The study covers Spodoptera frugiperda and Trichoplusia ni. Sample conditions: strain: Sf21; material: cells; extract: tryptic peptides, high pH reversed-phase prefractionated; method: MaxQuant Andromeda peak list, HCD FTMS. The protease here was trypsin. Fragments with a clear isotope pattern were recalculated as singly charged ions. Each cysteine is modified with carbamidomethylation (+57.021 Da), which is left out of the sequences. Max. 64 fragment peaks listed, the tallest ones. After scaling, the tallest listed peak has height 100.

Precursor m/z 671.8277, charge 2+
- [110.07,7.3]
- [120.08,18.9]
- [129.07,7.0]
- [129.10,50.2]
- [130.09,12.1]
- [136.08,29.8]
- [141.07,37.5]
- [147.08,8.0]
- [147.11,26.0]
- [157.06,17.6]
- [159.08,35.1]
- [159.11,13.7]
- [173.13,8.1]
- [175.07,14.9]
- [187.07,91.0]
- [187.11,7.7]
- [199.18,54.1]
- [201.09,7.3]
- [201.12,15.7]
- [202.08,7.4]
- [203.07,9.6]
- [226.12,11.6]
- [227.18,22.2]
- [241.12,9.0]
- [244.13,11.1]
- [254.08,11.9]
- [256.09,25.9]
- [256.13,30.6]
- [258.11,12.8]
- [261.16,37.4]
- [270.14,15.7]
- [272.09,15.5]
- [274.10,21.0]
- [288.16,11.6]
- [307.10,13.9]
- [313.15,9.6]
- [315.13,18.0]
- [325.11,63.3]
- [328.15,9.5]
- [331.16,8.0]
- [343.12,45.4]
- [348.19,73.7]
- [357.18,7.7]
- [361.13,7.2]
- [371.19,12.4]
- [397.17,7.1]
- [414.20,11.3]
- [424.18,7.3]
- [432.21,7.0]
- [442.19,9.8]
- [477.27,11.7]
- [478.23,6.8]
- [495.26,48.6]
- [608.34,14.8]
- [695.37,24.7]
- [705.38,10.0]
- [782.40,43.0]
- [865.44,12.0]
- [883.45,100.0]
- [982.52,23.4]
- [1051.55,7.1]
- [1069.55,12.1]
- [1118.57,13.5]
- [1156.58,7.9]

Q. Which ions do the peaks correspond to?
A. 883.45 y8; 187.07 b2; 348.19 y3; 129.10 y1-H2O; 495.26 y4; 343.12 b4-H2O; 782.40 y7; 261.16 y2; 159.08 a2; 147.11 y1; 256.09 b3-H2O; 695.37 y6; 982.52 y9; 274.10 b3; 120.08 immonium F; 157.06 SS-H2O internal; 201.12 VT internal; 270.14 SVT-H2O internal; 175.07 SS internal; 608.34 y5; 159.11 SV-CO internal; 130.09 y1-NH3; 1069.55 y10; 865.44 y8-H2O; 288.16 SVT internal; 244.13 y2-NH3; 442.19 b5-H2O; 203.07 DS internal; 173.13 VT-CO internal; 331.16 y3-NH3; 147.08 SS-CO internal; 1156.58 y11; 187.11 SV internal; 202.08 SN internal; 361.13 b4; 1051.55 y10-H2O; 478.23 y4-NH3

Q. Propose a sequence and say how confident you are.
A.
#1 ADSSVTSSLFSNK: 99%

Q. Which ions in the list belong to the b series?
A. b2, b3 and b4.

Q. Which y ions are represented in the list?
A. y1, y2, y3, y4, y5, y6, y7, y8, y9, y10 and y11.